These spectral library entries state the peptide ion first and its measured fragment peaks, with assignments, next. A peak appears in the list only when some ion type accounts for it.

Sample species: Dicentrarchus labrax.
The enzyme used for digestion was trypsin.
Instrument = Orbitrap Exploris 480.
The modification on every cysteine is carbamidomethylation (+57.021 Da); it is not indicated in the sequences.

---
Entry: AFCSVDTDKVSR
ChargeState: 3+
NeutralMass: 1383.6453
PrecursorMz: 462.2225
MZ: [120.081,133.043,175.119,191.118,219.113,262.151,353.198,361.218,410.712,460.246,489.315,503.762,575.262,583.778,705.392,820.417,919.486,1006.512]
ab: [100,28,15,72,10,10,12,10,9,9,14,34,13,38,17,45,18,11]
assignment: ["immonium F","immonium C(cam)","y1","a2","b2","y2","y6++","y3","y7++","y8++","y4","y9++","y10-NH3++","y10++","y6","y7","y8","y9"]
How sure: 99%

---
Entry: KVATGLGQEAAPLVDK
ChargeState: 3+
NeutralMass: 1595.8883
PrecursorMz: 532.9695
MZ: [129.102,130.086,147.113,211.144,228.135,262.140,272.125,286.177,361.207,425.237,457.284,570.358,571.348,642.380,659.387,713.419,755.440,842.467,884.483]
ab: [100,34,57,16,16,20,34,20,23,14,16,32,81,29,29,43,20,29,15]
assignment: ["y1-H2O","y1-NH3","y1","b2-NH3","int(GLG)","y2","int(EAA)","y5++","y3","int(PLVD)","b5","b6","y5","y6","b14-H2O++","y7","b8","y8","b9"]
How sure: 99%

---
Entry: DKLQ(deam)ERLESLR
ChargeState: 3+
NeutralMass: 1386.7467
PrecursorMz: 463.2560
MZ: [158.093,175.119,226.119,242.185,244.130,339.202,357.214,375.236,387.234,424.914,451.756,457.254,457.585,504.279,516.277,572.819,617.361]
ab: [4,16,15,2,6,4,3,5,4,11,17,8,9,2,42,100,3]
assignment: ["y1-NH3","y1","b2-H2O","int(KL)","b2","b3-H2O","b3","y3","y6++","y10+++","y7++","prec-H2O+++","prec-NH3+++","y4","y8++","y9++","y5"]
How sure: 99%

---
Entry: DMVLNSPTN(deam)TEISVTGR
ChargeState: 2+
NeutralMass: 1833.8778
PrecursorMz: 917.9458
MZ: [175.119,185.092,202.082,213.160,219.079,228.135,232.141,247.074,315.168,327.204,333.188,346.143,432.257,459.226,519.291,588.298,622.814,631.819,632.373,660.306,761.414,862.464,909.430,977.491,1078.540,1157.574,1175.592,1262.619,1358.664,1359.645,1376.670,1472.732,1489.755]
ab: [10,6,7,6,31,7,6,80,10,5,17,75,5,9,19,16,9,7,8,9,8,33,5,23,11,5,100,44,7,15,51,6,16]
assignment: ["y1","int(SP)","int(NS)","int(VL)","a2","int(LN)","y2","b2","int(LNS)","int(VLN)","y3","b3","y4","b4","y5","y11++","y12-H2O++","y12++","y6","b6","y7","y8","prec-NH3++","y9","y10","y11-H2O","y11","y12","y13-H2O","y13-NH3","y13","y14-NH3","y14"]
How sure: 99%